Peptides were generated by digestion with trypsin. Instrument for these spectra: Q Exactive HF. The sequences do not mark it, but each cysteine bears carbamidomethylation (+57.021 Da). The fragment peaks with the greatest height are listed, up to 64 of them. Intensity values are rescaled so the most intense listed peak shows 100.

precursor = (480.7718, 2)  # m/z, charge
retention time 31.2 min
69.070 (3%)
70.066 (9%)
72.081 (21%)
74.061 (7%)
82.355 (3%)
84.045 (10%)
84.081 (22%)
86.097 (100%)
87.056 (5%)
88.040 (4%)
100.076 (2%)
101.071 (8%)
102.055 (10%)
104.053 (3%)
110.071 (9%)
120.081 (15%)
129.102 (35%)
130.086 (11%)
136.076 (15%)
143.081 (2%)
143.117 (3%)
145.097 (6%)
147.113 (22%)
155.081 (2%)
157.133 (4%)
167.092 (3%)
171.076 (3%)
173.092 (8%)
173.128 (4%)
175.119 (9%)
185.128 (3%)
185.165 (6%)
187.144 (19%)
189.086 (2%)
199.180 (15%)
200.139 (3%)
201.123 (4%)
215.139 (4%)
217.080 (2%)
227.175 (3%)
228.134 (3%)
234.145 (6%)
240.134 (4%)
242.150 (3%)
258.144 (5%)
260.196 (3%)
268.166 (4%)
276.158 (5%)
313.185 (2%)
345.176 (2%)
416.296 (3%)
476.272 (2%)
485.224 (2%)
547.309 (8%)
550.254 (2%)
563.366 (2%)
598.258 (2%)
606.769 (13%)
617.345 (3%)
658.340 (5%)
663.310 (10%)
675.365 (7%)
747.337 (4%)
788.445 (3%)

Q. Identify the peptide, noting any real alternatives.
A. ATIQALESK (99%)

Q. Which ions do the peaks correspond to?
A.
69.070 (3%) [none]
70.066 (9%) [none]
72.081 (21%) [none]
74.061 (7%) [immonium T]
82.355 (3%) [none]
84.045 (10%) [immonium E-H2O]
84.081 (22%) [immonium K-NH3]
86.097 (100%) [immonium L/I]
87.056 (5%) [none]
88.040 (4%) [none]
100.076 (2%) [none]
101.071 (8%) [immonium Q]
102.055 (10%) [immonium E]
104.053 (3%) [none]
110.071 (9%) [none]
120.081 (15%) [none]
129.102 (35%) [y1-H2O]
130.086 (11%) [y1-NH3]
136.076 (15%) [none]
143.081 (2%) [none]
143.117 (3%) [none]
145.097 (6%) [a2]
147.113 (22%) [y1]
155.081 (2%) [b2-H2O]
157.133 (4%) [none]
167.092 (3%) [none]
171.076 (3%) [none]
173.092 (8%) [b2]
173.128 (4%) [none]
175.119 (9%) [none]
185.128 (3%) [none]
185.165 (6%) [none]
187.144 (19%) [none]
189.086 (2%) [none]
199.180 (15%) [none]
200.139 (3%) [none]
201.123 (4%) [none]
215.139 (4%) [none]
217.080 (2%) [none]
227.175 (3%) [none]
228.134 (3%) [none]
234.145 (6%) [y2]
240.134 (4%) [none]
242.150 (3%) [none]
258.144 (5%) [none]
260.196 (3%) [none]
268.166 (4%) [b3-H2O]
276.158 (5%) [none]
313.185 (2%) [int IQA]
345.176 (2%) [y3-H2O]
416.296 (3%) [none]
476.272 (2%) [y4]
485.224 (2%) [none]
547.309 (8%) [y5]
550.254 (2%) [none]
563.366 (2%) [none]
598.258 (2%) [none]
606.769 (13%) [none]
617.345 (3%) [none]
658.340 (5%) [y6-NH3]
663.310 (10%) [none]
675.365 (7%) [y6]
747.337 (4%) [none]
788.445 (3%) [y7]

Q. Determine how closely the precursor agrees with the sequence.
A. Error +0.3 ppm vs. calculated m/z 480.7717.

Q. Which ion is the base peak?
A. The peak at m/z 86.097 belongs to immonium L/I, i.e. the immonium ion of leucine or isoleucine.

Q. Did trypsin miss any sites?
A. Missed cleavages: none.